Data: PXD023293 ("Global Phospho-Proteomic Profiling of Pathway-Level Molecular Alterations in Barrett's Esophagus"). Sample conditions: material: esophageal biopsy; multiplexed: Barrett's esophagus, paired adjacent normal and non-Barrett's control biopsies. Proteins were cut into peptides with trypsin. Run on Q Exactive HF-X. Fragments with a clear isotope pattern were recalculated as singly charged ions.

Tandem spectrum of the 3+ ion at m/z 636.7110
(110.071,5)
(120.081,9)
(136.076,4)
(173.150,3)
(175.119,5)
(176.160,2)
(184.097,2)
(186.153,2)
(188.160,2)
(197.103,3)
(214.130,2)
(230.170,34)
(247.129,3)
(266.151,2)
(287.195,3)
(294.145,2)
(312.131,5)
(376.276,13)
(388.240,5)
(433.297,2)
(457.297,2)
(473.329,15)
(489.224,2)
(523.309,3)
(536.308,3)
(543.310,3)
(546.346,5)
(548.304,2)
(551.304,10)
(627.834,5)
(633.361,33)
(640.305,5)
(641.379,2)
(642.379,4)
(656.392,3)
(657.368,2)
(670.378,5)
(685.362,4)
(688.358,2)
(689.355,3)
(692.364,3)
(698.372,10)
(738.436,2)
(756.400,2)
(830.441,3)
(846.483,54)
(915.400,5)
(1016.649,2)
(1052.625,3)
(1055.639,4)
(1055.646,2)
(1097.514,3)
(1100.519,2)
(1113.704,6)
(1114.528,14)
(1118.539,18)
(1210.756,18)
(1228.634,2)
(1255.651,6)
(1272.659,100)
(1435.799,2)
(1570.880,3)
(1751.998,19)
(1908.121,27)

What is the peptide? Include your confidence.
(tmt)-GTYFPPGK(tmt)EPK(tmt) (prob. 99%)

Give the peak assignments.
* 120.081 = immonium F
* 136.076 = immonium Y
* 230.170 = cleaved tag
* 287.195 = b1
* 376.276 = y1
* 388.240 = b2
* 473.329 = y2
* 523.309 = a3
* 551.304 = b3
* 670.378 = a4
* 698.372 = b4
* 1016.649 = y5
* 1113.704 = y6
* 1210.756 = y7
* 1435.799 = b9
* 1908.121 = parent

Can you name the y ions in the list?
y1, y2, y5, y6 and y7.

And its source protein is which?
Probable ATP-dependent RNA helicase DDX46 (DDX46, Q7L014), residues 970 to 980.